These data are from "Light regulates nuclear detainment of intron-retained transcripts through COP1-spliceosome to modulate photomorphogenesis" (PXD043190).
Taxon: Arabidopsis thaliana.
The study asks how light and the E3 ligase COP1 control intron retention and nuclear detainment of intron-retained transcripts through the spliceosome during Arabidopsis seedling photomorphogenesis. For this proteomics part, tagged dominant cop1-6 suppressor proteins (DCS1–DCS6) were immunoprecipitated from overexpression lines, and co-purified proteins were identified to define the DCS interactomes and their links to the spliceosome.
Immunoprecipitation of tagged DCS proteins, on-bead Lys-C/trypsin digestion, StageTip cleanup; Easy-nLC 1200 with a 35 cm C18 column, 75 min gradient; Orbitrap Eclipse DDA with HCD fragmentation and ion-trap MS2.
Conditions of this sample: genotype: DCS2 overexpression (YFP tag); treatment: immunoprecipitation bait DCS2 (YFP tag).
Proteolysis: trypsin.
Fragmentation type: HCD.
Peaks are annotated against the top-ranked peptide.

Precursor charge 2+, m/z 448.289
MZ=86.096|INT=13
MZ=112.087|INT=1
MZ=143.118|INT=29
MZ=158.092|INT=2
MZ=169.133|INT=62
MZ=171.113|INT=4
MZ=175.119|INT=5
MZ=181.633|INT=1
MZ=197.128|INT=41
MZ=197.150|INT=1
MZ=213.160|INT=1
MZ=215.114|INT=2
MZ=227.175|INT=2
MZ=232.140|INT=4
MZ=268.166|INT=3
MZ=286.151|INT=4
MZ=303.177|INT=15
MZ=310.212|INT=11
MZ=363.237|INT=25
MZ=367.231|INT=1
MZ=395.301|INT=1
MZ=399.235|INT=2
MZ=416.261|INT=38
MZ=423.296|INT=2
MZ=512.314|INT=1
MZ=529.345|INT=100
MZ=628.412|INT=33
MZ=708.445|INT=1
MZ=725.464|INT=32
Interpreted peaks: 175.119 [y1+ +R], 232.140 [y2+ +G], 303.177 [y3+ +A], 416.261 [y4+ +L], 529.345 [y5+ +I], 628.412 [y6+ +V], 725.464 [y7+ +P], 363.237 [y7++], 171.113 [b2+ +GL], 268.166 [b3+ +P], 367.231 [b4+ +V], 158.092 [y1-NH3+], 215.114 [y2-NH3+], 286.151 [y3-NH3+], 399.235 [y4-NH3+], 512.314 [y5-NH3+], 708.445 [y7-NH3+], 143.118 [a2+], 169.133 [int. PV-CO], 197.128 [int. PV], 213.160 [int. VI], 227.175 [int. IL], 310.212 [int. LPV], 423.296 [int. LPVI], 86.096 [immonium L/I], 112.087 [immonium R-NH3]
Rank 1: GLPVILAGR [99%]
Chemical formula: C41H74N12O10
Calculated mass: 894.5651 Da
Matched intensity: 99%
Protein match: DEAD-box ATP-dependent RNA helicase 35 (RH35, Q9LU46)
Observed mass: 894.563 Da
Cleavage: one end was not made by the enzyme
Order taken from the database: G1-L2